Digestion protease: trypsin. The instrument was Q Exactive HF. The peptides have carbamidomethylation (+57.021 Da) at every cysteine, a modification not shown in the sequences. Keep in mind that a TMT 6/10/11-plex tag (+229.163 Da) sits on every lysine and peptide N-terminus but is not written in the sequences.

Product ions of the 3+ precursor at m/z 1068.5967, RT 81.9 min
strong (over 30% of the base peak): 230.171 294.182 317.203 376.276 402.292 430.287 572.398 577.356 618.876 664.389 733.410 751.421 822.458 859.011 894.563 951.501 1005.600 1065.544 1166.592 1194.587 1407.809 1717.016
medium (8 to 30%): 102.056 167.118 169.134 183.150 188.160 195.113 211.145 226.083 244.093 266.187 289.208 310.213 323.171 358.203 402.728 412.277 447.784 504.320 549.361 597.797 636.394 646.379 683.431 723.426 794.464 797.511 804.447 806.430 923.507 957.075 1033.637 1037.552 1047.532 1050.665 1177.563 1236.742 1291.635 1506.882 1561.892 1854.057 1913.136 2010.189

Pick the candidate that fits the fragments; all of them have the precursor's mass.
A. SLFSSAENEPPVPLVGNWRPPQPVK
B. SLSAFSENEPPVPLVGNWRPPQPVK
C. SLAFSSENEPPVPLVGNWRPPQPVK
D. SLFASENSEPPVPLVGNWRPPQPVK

A, peptide SLFSSAENEPPVPLVGNWRPPQPVK. Matched b and y ions per candidate: 26 for A, 23 for B, 23 for C and 22 for D.

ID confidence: 99%
Labelled peaks: 376.276 -> y1, 572.398 -> y3, 797.511 -> y5, 894.563 -> y6, 447.784 -> y6^2+, 1050.665 -> y7, 1236.742 -> y8, 618.876 -> y8^2+, 1407.809 -> y10, 1506.882 -> y11, 1717.016 -> y13, 859.011 -> y13^2+, 1913.136 -> y15, 957.075 -> y15^2+, 2010.189 -> y16, 1005.600 -> y16^2+, 317.203 -> b1, 430.287 -> b2, 577.356 -> b3, 664.389 -> b4, 751.421 -> b5, 822.458 -> b6, 951.501 -> b7, 1065.544 -> b8, 1194.587 -> b9, 1291.635 -> b10, 683.431 -> y4-NH3, 1033.637 -> y7-NH3, 412.277 -> b2-H2O, 646.379 -> b4-H2O, 733.410 -> b5-H2O, 804.447 -> b6-H2O, 1047.532 -> b8-H2O, 1177.563 -> b9-NH3, 289.208 -> a1, 402.292 -> a2, 549.361 -> a3, 636.394 -> a4, 723.426 -> a5, 794.464 -> a6, 923.507 -> a7, 1037.552 -> a8, 1166.592 -> a9, 167.118 -> int. PP-CO, 183.150 -> int. PL-CO, 195.113 -> int. PP, 211.145 -> int. PL, 226.083 -> int. EN-H2O, 244.093 -> int. EN, 294.182 -> int. PPV, 310.213 -> int. VPL, 323.171 -> int. PPQ, 504.320 -> int. PPVPL, 102.056 -> immonium E, 230.171 -> tag ion